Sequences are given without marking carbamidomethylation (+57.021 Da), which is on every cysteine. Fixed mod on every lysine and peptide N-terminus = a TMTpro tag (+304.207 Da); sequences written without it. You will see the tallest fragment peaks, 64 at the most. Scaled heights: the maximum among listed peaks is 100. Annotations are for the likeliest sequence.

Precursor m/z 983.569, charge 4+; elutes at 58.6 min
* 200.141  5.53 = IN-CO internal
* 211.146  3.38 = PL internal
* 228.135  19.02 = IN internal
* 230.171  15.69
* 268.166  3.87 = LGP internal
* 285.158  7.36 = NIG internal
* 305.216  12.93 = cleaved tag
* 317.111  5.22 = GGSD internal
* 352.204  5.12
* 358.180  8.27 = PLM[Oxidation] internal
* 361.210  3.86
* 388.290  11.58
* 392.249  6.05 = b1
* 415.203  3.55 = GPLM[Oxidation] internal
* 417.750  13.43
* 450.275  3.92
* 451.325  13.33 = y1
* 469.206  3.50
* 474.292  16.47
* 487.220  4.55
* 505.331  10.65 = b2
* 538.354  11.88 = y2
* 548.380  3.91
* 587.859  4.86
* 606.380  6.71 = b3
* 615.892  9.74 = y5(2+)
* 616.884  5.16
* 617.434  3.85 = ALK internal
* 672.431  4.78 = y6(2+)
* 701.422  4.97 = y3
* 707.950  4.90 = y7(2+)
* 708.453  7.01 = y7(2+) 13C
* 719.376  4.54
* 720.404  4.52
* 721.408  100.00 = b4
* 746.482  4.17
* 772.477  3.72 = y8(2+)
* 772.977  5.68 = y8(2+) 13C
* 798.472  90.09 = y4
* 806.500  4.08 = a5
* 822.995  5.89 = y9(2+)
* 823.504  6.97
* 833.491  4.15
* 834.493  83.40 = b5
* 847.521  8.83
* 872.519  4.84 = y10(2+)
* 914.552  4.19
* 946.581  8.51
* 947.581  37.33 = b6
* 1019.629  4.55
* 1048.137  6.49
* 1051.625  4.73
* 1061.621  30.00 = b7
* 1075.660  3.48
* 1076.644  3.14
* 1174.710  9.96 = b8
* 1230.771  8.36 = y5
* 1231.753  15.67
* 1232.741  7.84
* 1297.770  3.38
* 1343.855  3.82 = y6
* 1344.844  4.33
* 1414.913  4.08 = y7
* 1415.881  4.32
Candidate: SITDIINIGIGGSDLGPLM[Oxidation]VTEALKPYSK (99%)
Backbone bonds with an ion: 18 of 28
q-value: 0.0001
Precursor neutral mass: 3930.247 Da

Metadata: The specimen is from Mus musculus. Sample conditions: material: medial prefrontal cortex. The proteins were cleaved with trypsin. The instrument in this experiment was Orbitrap Fusion Lumos.